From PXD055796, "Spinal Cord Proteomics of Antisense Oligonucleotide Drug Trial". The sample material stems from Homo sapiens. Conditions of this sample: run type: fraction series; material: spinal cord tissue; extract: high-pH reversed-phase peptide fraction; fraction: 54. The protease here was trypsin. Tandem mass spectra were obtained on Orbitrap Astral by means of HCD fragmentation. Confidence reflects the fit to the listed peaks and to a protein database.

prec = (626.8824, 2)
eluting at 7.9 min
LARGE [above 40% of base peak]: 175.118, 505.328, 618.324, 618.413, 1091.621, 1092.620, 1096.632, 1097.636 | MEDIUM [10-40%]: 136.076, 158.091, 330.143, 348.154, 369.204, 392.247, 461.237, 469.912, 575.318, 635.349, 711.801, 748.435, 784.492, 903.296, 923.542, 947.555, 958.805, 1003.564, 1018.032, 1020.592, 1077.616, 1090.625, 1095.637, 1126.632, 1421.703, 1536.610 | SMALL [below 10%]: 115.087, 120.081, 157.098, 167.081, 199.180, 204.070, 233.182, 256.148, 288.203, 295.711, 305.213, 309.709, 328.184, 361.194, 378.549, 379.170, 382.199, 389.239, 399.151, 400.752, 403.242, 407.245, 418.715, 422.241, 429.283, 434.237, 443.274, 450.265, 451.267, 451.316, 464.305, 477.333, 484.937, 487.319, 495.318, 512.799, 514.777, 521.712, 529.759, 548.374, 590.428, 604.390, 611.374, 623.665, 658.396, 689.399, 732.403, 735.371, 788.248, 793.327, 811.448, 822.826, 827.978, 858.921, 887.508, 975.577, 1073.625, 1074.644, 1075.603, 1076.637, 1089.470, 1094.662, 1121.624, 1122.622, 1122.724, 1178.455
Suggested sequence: [TMTpro]-SLIPSYIR (very high, 99%)
Modified residues: a TMTpro tag on the N-terminus
Formula: C52[13C]7H98N12[15N]2O15
Monoisotopic mass: 1251.7512 Da
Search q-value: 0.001
Precursor neutral mass: 1251.750 Da
Order not fixed by the main ion series: P4-S5
Fragment matches: imm(Y) 136.076, y1-NH3 158.091, y1 175.118, y2 288.203, whole tag 305.213, PSY-H2O internal 330.143, PSY internal 348.154, b1 392.247, y3-NH3 434.237, y3 451.267, IPSY internal 461.237, a2 477.333, b2-H2O 487.319, b2 505.328, y5-NH3 618.324, b3 618.413, y5 635.349, y6 748.435, b5-H2O 784.492, b6-H2O 947.555